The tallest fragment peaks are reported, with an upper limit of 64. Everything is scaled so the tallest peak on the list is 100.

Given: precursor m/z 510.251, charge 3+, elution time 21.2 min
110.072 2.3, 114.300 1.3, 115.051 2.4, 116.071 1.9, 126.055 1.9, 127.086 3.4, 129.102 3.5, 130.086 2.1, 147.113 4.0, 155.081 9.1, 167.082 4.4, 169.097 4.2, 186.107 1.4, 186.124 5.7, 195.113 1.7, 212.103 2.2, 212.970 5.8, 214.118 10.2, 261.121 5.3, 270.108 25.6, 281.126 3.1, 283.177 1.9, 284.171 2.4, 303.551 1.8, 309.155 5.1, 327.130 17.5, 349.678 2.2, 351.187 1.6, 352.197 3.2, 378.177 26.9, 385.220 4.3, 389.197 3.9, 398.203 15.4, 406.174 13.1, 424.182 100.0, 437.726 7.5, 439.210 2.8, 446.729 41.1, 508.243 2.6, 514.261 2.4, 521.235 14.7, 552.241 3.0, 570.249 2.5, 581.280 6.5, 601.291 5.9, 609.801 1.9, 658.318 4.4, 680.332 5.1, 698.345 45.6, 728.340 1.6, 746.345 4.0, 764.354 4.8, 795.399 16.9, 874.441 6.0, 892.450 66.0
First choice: GGVPGPGDPPPSETHK
How sure: 99%
Modified residues: none; Monoisotopic mass: 1527.7318 Da; Matched intensity: 83%; From protein: RAS related (RRAS, Q2TBH2); Position in protein: 16-31; Protein's organism: Bos taurus; Neutral mass: 1527.731 Da; Residues whose order the peaks leave open: P4-G5, P6-D8
Identified fragments: 424.182: PGPGD internal | 892.450: y8 | 698.345: y6 | 446.729: y8(2+) | 270.108: PGD internal | 327.130: GPGD internal | 795.399: y7 | 398.203: y7(2+) | 521.235: PGPGDP internal | 214.118: b3 | 155.081: PG internal | 437.726: y8-18(2+) | 581.280: y11(2+) | 874.441: y8-18 | 601.291: y5 | 186.124: a3 | 309.155: PGPG internal | 680.332: y6-18 | 658.318: y13(2+) | 385.220: y3 | 147.113: y1 | 389.197: y7-18(2+) | 129.102: y1-18 | 127.086: PG-28 internal | 552.241: PSETH internal | 508.243: PPPSE internal | 514.261: y4 | 115.051: b2 | 284.171: y2 | 110.072: imm(H) | 349.678: y6(2+) | 212.103: GPG internal | 130.086: y1-17 | 195.113: PP internal

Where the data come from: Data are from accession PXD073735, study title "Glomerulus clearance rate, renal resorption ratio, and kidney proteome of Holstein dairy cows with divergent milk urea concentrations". The biological source of the sample is Bos taurus. For digestion, trypsin was used. MS instrument: Q Exactive HF.